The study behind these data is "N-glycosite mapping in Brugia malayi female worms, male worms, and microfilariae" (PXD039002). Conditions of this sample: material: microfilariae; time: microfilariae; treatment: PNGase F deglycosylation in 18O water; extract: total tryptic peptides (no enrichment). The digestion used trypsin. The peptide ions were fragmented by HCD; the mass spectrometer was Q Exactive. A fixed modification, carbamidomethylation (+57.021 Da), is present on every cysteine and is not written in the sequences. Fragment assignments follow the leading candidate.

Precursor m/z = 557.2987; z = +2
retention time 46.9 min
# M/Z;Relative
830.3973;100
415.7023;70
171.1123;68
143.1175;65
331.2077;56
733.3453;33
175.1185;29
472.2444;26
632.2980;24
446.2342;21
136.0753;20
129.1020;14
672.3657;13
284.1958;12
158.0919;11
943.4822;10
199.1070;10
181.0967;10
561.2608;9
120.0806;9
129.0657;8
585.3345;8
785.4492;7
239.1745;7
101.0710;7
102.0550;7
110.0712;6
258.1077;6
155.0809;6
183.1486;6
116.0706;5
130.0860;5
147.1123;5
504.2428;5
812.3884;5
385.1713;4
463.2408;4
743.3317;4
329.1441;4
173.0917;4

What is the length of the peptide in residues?
A total of 11 residues.

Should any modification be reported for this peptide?
None to report.

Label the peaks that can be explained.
{"y1+ +R": 175.1185, "y3+ +GV": 331.2077, "y4+ +D": 446.2342, "y5+ +D": 561.2608, "y6+ +A": 632.2980, "y7+ +T": 733.3453, "y8+ +P": 830.3973, "y8++": 415.7023, "y9+ +L": 943.4822, "y9++": 472.2444, "b2+ +AV": 171.1123, "b3+ +L": 284.1958, "y1-NH3+": 158.0919, "y8-H2O+": 812.3884, "y9-H2O++": 463.2408, "a2+": 143.1175, "int. TA-H2O": 155.0809, "int. TA": 173.0917, "int. PT-H2O": 181.0967, "int. PT": 199.1070, "int. PTAD": 385.1713}

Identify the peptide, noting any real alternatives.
{"AVLPTADDGVR": "near certain, 99%"}

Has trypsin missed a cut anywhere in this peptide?
No missed cleavages.

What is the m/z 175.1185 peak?
What appears at m/z 175.1185 is y1+, namely the last residue (R), charge 1+.

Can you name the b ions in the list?
b2 and b3.